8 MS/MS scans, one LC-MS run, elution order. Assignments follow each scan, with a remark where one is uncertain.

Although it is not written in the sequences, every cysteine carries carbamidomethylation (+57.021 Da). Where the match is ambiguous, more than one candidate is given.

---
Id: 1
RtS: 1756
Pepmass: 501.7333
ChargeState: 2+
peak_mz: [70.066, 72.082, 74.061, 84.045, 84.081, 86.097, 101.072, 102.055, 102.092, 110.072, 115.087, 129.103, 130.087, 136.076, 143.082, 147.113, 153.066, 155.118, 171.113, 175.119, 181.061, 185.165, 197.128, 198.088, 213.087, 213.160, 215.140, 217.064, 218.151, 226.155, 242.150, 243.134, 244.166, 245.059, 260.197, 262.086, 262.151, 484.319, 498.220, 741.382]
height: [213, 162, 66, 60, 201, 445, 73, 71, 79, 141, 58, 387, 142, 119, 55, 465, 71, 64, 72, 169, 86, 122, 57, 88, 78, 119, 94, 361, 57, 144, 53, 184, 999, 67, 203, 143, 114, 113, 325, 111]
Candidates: {"M[+15.9949]NPDGLDPK": "55%"}
Interpreted peaks: y2 244.17 | y1 147.11 | L/I immonium 86.10 | y1-H2O 129.10 | int PDGLD 498.22 | P immonium 70.07 | K-NH3 immonium 84.08 | y2-H2O 226.16 | b2 262.09 | y1-NH3 130.09 | y7 741.38 | b2-CH4SO 198.09 | b2-NH3 245.06

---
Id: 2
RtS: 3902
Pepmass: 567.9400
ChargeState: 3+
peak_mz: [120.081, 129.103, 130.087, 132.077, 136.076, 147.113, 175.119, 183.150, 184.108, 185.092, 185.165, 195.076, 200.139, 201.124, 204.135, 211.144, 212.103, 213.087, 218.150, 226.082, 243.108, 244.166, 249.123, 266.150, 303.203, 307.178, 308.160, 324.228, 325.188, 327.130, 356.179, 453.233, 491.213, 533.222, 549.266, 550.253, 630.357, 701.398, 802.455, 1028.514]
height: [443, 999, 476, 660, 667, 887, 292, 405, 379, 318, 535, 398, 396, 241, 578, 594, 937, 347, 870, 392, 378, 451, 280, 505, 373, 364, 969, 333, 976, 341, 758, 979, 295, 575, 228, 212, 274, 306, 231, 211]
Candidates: {"NQVAM[+15.9949]NPHNTVFDAK": "90%"}
Interpreted peaks: y1-H2O 129.10 | y1 147.11 | y2 218.15 | y1-NH3 130.09 | F immonium 120.08 | y2-H2O 200.14 | b2-NH3 226.08 | b2 243.11 | y2-NH3 201.12 | y9 1028.51

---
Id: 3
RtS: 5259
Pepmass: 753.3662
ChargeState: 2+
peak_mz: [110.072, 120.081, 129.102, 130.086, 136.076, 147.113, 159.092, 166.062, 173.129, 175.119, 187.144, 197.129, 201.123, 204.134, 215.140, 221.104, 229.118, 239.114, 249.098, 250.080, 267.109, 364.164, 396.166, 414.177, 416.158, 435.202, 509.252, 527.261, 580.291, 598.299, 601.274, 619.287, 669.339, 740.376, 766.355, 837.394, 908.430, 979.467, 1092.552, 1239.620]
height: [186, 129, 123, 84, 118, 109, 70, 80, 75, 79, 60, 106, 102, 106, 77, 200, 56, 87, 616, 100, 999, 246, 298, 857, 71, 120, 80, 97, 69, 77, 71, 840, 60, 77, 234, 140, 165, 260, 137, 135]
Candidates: {"EHFIAAAFPSACGK": "99%"}
Interpreted peaks: b2 267.11 | b3 414.18 | y6 619.29 | b2-H2O 249.10 | b3-H2O 396.17 | y10 979.47 | y3 364.16 | y7 766.36 | H immonium 110.07 | y9 908.43 | y8 837.39 | y11 1092.55 | y12 1239.62 | F immonium 120.08 | y1-H2O 129.10 | y4 435.20 | y1 147.11 | y2 204.13 | b4 527.26 | a2 239.11 | y1-NH3 130.09 | b4-H2O 509.25 | b7 740.38 | b5 598.30 | int PSAC 416.16 | y6-H2O 601.27 | b5-H2O 580.29 | b6 669.34

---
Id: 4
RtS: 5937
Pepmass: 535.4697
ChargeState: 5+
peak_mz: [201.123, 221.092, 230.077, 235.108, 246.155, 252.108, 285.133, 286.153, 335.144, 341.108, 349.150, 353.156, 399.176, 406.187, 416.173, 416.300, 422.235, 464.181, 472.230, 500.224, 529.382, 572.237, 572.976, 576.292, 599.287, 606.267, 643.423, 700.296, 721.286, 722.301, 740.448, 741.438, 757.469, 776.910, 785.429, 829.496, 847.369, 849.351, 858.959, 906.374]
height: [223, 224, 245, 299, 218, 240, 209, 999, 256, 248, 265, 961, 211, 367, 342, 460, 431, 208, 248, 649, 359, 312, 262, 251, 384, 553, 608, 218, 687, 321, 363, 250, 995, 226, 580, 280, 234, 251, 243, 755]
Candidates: {"TNHFVEGGDFGNREDQINNLLRK": "90%"}
Interpreted peaks: int RE 286.15 | y6 757.47 | b3 353.16 | b4 500.22 | y5 643.42 | y13^2 785.43 | y3 416.30 | b5 599.29 | y6-NH3 740.45 | y4 529.38 | y14^3 572.98 | b3-H2O 335.14 | a4 472.23 | int GGD 230.08 | y14^2 858.96 | int NH 252.11 | y13-NH3^2 776.91 | int NHF 399.18 | int HF 285.13

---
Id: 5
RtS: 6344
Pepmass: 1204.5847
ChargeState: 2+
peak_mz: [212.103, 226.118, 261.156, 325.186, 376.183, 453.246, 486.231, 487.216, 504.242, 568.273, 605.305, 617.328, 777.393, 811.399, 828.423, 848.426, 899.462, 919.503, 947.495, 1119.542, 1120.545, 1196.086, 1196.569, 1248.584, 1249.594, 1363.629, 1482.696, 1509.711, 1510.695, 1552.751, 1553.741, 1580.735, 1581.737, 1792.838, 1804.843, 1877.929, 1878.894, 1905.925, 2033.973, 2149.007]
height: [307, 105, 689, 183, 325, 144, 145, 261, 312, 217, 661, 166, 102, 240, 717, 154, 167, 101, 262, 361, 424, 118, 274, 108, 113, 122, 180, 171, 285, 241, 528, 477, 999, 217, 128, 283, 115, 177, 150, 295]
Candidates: {"RYGLDATAVGDEGGFAPNIQDNK": "99%"}
Interpreted peaks: y7 828.42 | y2 261.16 | b5 605.31 | b16 1580.74 | b11 M+1 1120.55 | b11 1119.54 | y3 376.18 | y4 504.24 | int PN 212.10 | b9 947.50 | y4-NH3 487.22 | y7-NH3 811.40 | int PNIQD 568.27 | int PNI 325.19 | b15 1509.71 | y8 899.46 | y5 617.33 | b8 848.43 | y4-H2O 486.23 | int PNIQ 453.25 | b12 M+1 1249.59 | b12 1248.58 | b7 777.39 | a9 919.50

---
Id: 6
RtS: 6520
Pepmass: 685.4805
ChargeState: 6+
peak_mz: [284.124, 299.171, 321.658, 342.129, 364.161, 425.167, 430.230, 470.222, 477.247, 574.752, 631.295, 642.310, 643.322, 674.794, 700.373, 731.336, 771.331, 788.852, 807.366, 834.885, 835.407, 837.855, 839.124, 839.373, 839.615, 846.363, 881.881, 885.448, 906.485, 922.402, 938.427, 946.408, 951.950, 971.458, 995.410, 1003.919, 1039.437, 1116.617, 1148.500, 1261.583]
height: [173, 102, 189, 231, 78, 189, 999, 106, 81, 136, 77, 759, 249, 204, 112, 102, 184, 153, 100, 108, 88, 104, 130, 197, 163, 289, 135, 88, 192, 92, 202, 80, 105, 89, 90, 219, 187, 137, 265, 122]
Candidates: {"KPEDWDEREYIDDAEDAKPEDWEKPEHIPDPDAK": "90%"}
Interpreted peaks: y4 430.23 | y6 642.31 | b13^2 846.36 | int PED 342.13 | b16^2 1003.92 | b10^2 674.79 | y6^2 321.66 | int PDPD 425.17 | b17^2 1039.44 | b6 771.33 | int PDA 284.12 | b12^2 788.85 | b14^2 881.88 | b4 470.22 | y16^2 951.95 | b13-NH3^2 837.86 | b11^2 731.34 | b16-NH3^2 995.41 | int PEHI 477.25 | b15^2 946.41 | int PEH 364.16

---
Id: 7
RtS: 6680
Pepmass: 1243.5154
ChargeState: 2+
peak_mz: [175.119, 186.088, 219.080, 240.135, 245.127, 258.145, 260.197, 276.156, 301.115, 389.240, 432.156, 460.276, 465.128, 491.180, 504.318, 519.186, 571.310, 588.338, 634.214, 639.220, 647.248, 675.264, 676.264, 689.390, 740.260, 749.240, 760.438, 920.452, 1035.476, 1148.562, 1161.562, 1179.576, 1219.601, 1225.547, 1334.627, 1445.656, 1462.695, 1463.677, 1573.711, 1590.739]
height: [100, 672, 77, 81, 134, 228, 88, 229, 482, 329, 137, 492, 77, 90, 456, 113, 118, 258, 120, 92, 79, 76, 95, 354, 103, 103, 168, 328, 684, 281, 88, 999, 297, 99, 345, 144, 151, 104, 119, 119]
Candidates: {"NADMSDDM[+15.9949]QQDAIDCATQALEK": "99%"}
Interpreted peaks: y9 1035.48 | b2 186.09 | y4 460.28 | b3 301.12 | y6 689.39 | y12 1334.63 | y3 389.24 | y8 920.45 | y11 1219.60 | y10 1148.56 | y5 588.34 | y2 276.16 | y2-H2O 258.15 | y13 1462.70 | y13-NH3 1445.66 | b4 432.16 | b6 634.21 | y14 1590.74 | y14-NH3 1573.71 | y5-NH3 571.31 | b5 519.19 | b7 749.24 | int MS 219.08 | int SDDM[+15.9949] 465.13

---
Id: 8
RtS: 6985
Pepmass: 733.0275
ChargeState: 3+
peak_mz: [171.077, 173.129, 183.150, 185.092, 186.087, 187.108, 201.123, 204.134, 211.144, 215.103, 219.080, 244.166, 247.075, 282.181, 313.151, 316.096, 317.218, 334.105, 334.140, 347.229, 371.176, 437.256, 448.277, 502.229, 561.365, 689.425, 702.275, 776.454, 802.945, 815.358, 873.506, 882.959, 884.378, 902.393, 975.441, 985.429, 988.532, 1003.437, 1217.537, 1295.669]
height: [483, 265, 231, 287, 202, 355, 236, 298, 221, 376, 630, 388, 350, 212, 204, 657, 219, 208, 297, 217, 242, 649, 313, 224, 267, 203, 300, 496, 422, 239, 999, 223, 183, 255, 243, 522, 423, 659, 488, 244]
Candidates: {"DMSVCPLVGGHEGAGSVVQIGK": "90%"}
Interpreted peaks: b3-H2O 316.10 | a2 219.08 | y17^2 802.95 | y2-NH3 187.11 | b2 247.08 | y2 204.13 | y14 1295.67 | int CPL 371.18 | y18^2 882.96 | y3 317.22 | b3 334.11 | int GAG 186.09

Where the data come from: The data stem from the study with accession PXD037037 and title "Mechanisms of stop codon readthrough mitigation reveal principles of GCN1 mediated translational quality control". Species in the dataset: Caenorhabditis elegans and Homo sapiens. The peptides come from proteins digested with trypsin. Peptides were fragmented with HCD and the spectra were recorded on Q Exactive HF.